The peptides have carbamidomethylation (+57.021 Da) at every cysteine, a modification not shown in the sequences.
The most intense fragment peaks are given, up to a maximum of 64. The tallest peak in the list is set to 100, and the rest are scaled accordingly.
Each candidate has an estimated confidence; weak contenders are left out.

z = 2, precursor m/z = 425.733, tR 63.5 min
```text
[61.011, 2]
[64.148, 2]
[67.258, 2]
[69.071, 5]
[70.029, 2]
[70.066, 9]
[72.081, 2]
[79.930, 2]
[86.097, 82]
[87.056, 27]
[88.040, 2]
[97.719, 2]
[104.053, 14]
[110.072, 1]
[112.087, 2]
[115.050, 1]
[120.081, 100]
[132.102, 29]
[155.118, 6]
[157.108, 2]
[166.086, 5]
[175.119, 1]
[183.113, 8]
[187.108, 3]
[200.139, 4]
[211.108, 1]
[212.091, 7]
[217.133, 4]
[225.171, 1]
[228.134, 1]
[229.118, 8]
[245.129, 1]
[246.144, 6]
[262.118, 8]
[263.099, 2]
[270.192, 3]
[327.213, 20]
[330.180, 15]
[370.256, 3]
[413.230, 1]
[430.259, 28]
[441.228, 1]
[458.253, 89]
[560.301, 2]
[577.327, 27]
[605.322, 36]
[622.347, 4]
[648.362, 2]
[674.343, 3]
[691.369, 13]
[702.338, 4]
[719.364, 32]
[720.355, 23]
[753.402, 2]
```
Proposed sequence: RLGMFNI - 0.98
Chemical formula: C38H63N11O9S; Monoisotopic mass: 849.4531 Da; Bonds covered: 5 of 6; From protein: Alpha-1-antitrypsin (SERPINA1, P01009); Neutral mass: 849.451 Da
Peak labels: 132.102 y1, 246.144 y2, 270.192 b2, 327.213 b3, 458.253 b4, 605.322 b5, 719.364 b6, 228.134 y2-H2O, 229.118 y2-NH3, 441.228 b4-NH3, 702.338 b6-NH3, 430.259 a4, 577.327 a5, 691.369 a6, 262.118 internal FN, 86.097 Imm-L/I, 87.056 Imm-N, 104.053 Imm-M, 112.087 Imm-R-NH3, 120.081 Imm-F

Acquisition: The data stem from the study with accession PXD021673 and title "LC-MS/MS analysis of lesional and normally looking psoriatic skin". This one is from Homo sapiens. Digestion was done with trypsin. Acquired on Q Exactive with HCD.